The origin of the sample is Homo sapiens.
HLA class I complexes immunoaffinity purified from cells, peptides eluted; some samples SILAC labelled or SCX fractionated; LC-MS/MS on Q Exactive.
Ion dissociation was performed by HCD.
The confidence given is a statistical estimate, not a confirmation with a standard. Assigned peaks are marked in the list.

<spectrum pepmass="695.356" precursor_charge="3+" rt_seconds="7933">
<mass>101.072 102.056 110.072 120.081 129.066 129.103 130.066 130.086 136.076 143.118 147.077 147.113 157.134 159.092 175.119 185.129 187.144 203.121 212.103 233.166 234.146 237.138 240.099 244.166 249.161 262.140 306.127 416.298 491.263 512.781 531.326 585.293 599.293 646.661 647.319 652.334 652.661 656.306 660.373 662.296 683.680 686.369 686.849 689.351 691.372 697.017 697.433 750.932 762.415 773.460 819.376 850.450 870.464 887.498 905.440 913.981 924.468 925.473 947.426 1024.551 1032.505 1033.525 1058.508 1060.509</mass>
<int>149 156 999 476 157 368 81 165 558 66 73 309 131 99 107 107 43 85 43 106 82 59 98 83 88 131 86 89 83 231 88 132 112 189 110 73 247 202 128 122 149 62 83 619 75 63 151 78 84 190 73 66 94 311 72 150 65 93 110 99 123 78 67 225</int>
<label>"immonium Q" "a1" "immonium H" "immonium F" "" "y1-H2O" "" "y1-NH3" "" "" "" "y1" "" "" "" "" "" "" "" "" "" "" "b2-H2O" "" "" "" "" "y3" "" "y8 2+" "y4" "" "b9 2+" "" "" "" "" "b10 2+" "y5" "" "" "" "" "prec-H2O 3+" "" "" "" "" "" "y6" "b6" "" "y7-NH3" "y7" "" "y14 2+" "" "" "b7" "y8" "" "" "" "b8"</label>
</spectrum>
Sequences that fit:
1. EQEFREQIHNLEDRLK 0.99
Modifications: none
Elemental formula: C89H142N28O30
Cleavages seen: 10 of 15
From protein: Golgin subfamily A member 4 (GOLGA4, Q13439)
Organism: Homo sapiens